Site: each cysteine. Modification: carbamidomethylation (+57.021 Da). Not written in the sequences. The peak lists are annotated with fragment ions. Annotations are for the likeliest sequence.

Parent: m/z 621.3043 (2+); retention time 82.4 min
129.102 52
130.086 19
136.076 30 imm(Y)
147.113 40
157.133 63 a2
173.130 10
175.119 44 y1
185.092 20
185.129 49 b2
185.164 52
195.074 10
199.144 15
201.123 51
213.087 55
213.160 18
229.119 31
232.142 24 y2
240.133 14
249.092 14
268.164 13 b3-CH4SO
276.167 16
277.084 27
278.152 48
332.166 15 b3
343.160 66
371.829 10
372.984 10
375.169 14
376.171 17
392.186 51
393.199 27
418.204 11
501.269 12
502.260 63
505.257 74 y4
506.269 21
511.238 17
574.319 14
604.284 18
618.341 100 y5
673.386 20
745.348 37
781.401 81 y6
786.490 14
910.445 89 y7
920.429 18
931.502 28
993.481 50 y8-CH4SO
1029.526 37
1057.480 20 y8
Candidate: ALM(+15.99)EYLLCGR
P(correct): 0.99
Calculated mass: 1240.5944 Da
Mass error: -0.3 ppm
Intensity explained: 40%
Backbone bonds with an ion: 7 of 9
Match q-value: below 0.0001
Protein's organism: Cupriavidus metallidurans
Precursor neutral mass: 1240.594 Da
Order taken from the database: A1-L2, L7-C8

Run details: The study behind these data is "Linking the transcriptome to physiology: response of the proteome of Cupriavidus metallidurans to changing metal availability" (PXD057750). The sample material stems from Cupriavidus metallidurans CH34. Cleaved with trypsin. Which instrument and fragmentation? Orbitrap Exploris 480 and HCD.